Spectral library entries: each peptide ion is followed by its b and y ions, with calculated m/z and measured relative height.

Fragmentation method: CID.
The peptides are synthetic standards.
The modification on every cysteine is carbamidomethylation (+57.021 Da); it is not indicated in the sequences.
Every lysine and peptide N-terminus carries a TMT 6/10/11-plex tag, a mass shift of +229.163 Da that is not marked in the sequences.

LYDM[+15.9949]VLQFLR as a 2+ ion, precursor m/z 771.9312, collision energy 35
288.203[1] [y2]
343.254[19] [b1]
435.271[5] [y3]
506.318[9] [b2]
563.330[6] [y4]
621.345[100] [b3]
676.414[6] [y5]
775.482[3] [y6]
867.448[9] [b5]
922.518[47] [y7]
980.532[7] [b6]
1037.545[7] [y8]
1108.591[8] [b7]
1200.608[19] [y9]
1255.659[4] [b8]
1368.744[8] [b9]

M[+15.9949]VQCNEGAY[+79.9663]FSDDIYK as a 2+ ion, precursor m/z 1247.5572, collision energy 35
376.276[26] [y1]
377.206[7] [b1]
476.274[8] [b2]
539.339[24] [y2]
604.333[12] [b3]
652.423[100] [y3]
680.307[1] [y8^2]
715.826[2] [y9^2]
744.336[3] [y10^2]
764.363[8] [b4]
767.450[95] [y4]
808.858[2] [y11^2]
878.406[21] [b5]
882.477[20] [y5]
945.895[2] [y13^2]
969.509[31] [y6]
1007.449[58] [b6]
1009.924[3] [y14^2]
1064.470[12] [b7]
1116.578[36] [y7]
1135.507[21] [b8]
1359.607[19] [y8]
1378.537[22] [b9]
1430.644[10] [y9]
1487.666[74] [y10]
1525.605[14] [b10]
1612.637[1] [b11]
1616.708[5] [y11]
1727.664[50] [b12]
1730.751[20] [y12]
1842.691[40] [b13]
1890.782[6] [y13]
1955.775[9] [b14]

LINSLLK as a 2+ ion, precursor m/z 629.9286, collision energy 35
343.254[85] [b1]
345.242[1] [y4^2]
376.276[68] [y1]
402.263[1] [y5^2]
456.338[55] [b2]
489.360[64] [y2]
570.381[50] [b3]
602.444[49] [y3]
657.413[29] [b4]
689.476[60] [y4]
770.497[42] [b5]
803.519[100] [y5]
883.581[38] [b6]
916.603[81] [y6]

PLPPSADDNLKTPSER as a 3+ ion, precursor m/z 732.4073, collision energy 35
327.223[1] [b1]
440.307[36] [b2]
473.780[15] [y6^2]
488.246[8] [y4]
530.322[6] [y7^2]
537.360[2] [b3]
587.343[97] [y8^2]
589.294[6] [y5]
634.413[2] [b4]
644.857[78] [y9^2]
702.370[5] [y10^2]
721.445[6] [b5]
737.889[1] [y11^2]
781.405[7] [y12^2]
792.482[3] [b6]
803.964[12] [b11^2]
829.931[6] [y13^2]
854.488[16] [b12^2]
878.457[100] [y14^2]
907.509[28] [b7]
934.999[4] [y15^2]
946.552[5] [y6]
1011.051[28] [b15^2]
1022.536[29] [b8]
1136.578[2] [b9]
1173.679[4] [y8]
1288.706[3] [y9]

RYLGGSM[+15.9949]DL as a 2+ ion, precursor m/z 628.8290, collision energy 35
247.129[1] [y2]
386.271[2] [b1]
394.164[1] [y3]
432.250[3] [b6^2]
481.196[2] [y4]
505.768[13] [b7^2]
549.335[5] [b2]
563.282[100] [b8^2]
595.239[4] [y6]
662.419[4] [b3]
708.323[1] [y7]
719.440[2] [b4]
776.462[1] [b5]
863.494[2] [b6]
871.387[1] [y8]
1010.529[2] [b7]

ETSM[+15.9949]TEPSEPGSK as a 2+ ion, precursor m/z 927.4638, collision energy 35
359.213[6] [b1]
376.276[6] [y1]
460.260[4] [b2]
463.308[3] [y2]
520.329[2] [y3]
547.292[5] [b3]
617.382[100] [y4]
694.328[5] [b4]
746.425[7] [y5]
795.376[8] [b5]
833.457[4] [y6]
930.509[12] [y7]
1059.552[6] [y8]
1108.503[3] [b8]
1160.600[7] [y9]
1237.546[41] [b9]
1307.635[2] [y10]
1394.667[3] [y11]
1478.652[2] [b12]
1495.715[4] [y12]

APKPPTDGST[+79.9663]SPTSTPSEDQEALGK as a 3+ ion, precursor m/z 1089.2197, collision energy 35
376.276[3] [y1]
378.263[2] [b3^2]
433.297[5] [y2]
546.381[3] [y3]
583.353[36] [b7^2]
603.314[1] [y9^2]
611.863[2] [b8^2]
617.418[6] [y4]
651.841[3] [y10^2]
655.379[2] [b9^2]
702.364[3] [y11^2]
745.880[1] [y12^2]
745.886[1] [b10^2]
746.461[3] [y5]
755.518[12] [b3]
789.402[2] [b11^2]
796.404[2] [y13^2]
837.929[2] [b12^2]
844.931[4] [y14^2]
852.571[1] [b4]
874.520[9] [y6]
888.447[2] [y15^2]
888.453[3] [b13^2]
931.969[2] [b14^2]
949.624[1] [b5]
978.954[2] [y16^2]
982.493[1] [b15^2]
989.547[6] [y7]
1022.470[2] [y17^2]
1031.019[5] [b16^2]
1050.671[100] [b6]
1074.535[2] [b17^2]
1118.589[2] [y8]
1139.056[4] [b18^2]
1165.698[5] [b7]
1196.570[4] [b19^2]
1205.621[2] [y9]
1207.544[2] [y21^2]
1222.720[2] [b8]
1256.070[6] [y22^2]
1260.599[1] [b20^2]
1302.674[24] [y10]
1309.752[1] [b9]
1325.120[1] [b21^2]
1360.639[1] [b22^2]
1403.722[4] [y11]
1417.181[1] [b23^2]
1434.699[3] [y23^2]
1445.692[2] [b24^2]
1483.226[3] [y24^2]
1490.754[3] [y12]
1577.798[1] [b11]
1688.854[4] [y14]
1775.898[4] [b13]

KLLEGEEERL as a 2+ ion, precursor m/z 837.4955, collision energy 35
288.203[8] [y2]
417.246[26] [y3]
487.743[1] [y8^2]
500.334[1] [b5^2]
544.285[2] [y9^2]
546.288[16] [y4]
564.855[7] [b6^2]
587.428[23] [b1]
629.376[9] [b7^2]
675.331[3] [y5]
693.898[18] [b8^2]
700.512[15] [b2]
732.352[51] [y6]
771.948[100] [b9^2]
813.596[15] [b3]
861.395[7] [y7]
942.639[47] [b4]
974.479[10] [y8]
999.660[4] [b5]
1087.563[16] [y9]
1128.703[25] [b6]
1257.745[36] [b7]
1386.788[15] [b8]

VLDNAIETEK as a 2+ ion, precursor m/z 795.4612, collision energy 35
329.239[12] [b1]
376.276[10] [y1]
442.323[15] [b2]
460.269[3] [y6^2]
505.318[5] [y2]
557.350[89] [b3]
606.366[13] [y3]
631.346[1] [y9^2]
671.393[5] [b4]
735.409[9] [y4]
742.430[100] [b5]
848.493[6] [y5]
855.514[5] [b6]
919.530[6] [y6]
984.556[8] [b7]
1033.573[88] [y7]
1085.604[2] [b8]
1148.600[21] [y8]
1214.647[6] [b9]
1261.684[13] [y9]